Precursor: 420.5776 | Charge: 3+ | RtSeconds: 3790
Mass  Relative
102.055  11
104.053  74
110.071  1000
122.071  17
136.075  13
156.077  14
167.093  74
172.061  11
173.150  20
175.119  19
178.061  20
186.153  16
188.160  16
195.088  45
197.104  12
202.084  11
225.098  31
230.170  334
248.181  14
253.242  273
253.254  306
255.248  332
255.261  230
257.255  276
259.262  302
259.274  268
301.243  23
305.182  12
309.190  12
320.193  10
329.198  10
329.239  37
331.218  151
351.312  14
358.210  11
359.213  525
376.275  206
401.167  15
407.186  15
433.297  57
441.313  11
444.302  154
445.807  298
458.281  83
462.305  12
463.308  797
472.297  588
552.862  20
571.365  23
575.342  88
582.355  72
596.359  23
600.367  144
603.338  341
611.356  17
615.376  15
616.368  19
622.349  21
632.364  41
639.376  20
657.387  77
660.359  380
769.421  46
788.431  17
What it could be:
#1 (tmt)-ELMGHSK(tmt) (99%)
Modifications: a TMT 6/10/11-plex tag on the N-terminus and a TMT 6/10/11-plex tag on K7
Calculated monoisotopic mass: 1258.7109 Da
Error: +0.0 ppm
Backbone bonds with an ion: 6 of 6
Species: Mytilus galloprovincialis
Order taken from the database: none
What each peak is:
102.055,immonium E
104.053,immonium M
110.071,immonium H
167.093,internal GH-CO
195.088,internal GH
197.104,internal HS-CO
225.098,internal HS
230.170,cleaved tag
320.193,y4-H2O(2+)
329.198,y4(2+)
331.218,a1
359.213,b1
376.275,y1
444.302,a2
463.308,y2
472.297,b2
575.342,a3
582.355,y3-H2O
600.367,y3
603.338,b3
632.364,a4
639.376,y4-H2O
657.387,y4
660.359,b4
788.431,y5

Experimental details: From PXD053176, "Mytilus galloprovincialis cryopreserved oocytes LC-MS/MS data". The sample was prepared from Mytilus galloprovincialis. Protease: trypsin. The measurements were made on LTQ Orbitrap Elite.